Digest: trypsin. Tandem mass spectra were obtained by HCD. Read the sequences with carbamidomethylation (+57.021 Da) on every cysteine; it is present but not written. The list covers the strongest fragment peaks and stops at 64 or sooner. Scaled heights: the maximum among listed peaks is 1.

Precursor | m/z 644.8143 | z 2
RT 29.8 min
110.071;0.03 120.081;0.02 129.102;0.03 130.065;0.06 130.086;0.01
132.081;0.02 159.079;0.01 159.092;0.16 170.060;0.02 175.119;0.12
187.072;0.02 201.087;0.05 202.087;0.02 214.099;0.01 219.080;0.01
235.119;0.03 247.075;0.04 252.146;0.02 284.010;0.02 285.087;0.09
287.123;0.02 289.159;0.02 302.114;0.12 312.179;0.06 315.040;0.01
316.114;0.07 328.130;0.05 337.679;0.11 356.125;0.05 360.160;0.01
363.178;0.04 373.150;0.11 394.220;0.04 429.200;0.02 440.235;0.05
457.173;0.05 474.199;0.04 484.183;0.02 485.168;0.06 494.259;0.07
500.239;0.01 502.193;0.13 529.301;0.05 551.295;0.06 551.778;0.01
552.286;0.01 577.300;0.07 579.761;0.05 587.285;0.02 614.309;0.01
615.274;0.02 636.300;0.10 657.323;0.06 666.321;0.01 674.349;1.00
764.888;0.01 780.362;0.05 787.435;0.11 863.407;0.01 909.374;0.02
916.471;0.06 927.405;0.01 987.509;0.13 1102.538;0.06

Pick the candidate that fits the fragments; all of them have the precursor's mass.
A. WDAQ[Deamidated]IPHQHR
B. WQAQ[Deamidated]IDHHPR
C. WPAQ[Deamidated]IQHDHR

A fits best. b and y ions matched: 17 for A, 3 for B and 4 for C.

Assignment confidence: very strong, 99%
Fragment annotation: 110.071: imm(H) | 159.092: imm(W) | 175.119: y1 | 187.072: internal-DA | 201.087: internal-AQ[Deamidated] | 235.119: internal-PH | 302.114: b2 | 312.179: y2 | 316.114: internal-DAQ[Deamidated] | 337.679: y5 2+ | 363.178: internal-PHQ | 373.150: b3 | 394.220: y6 2+ | 429.200: internal-DAQ[Deamidated]I | 440.235: y3 | 474.199: a4 | 484.183: b4-H2O | 485.168: b4-NH3 | 494.259: y8 2+ | 500.239: internal-PHQH | 502.193: b4 | 551.778: y9 2+ | 577.300: y4 | 587.285: a5 | 615.274: b5 | 636.300: p-NH3 2+ | 657.323: y5-NH3 | 674.349: y5 | 787.435: y6 | 916.471: y7 | 987.509: y8 | 1102.538: y9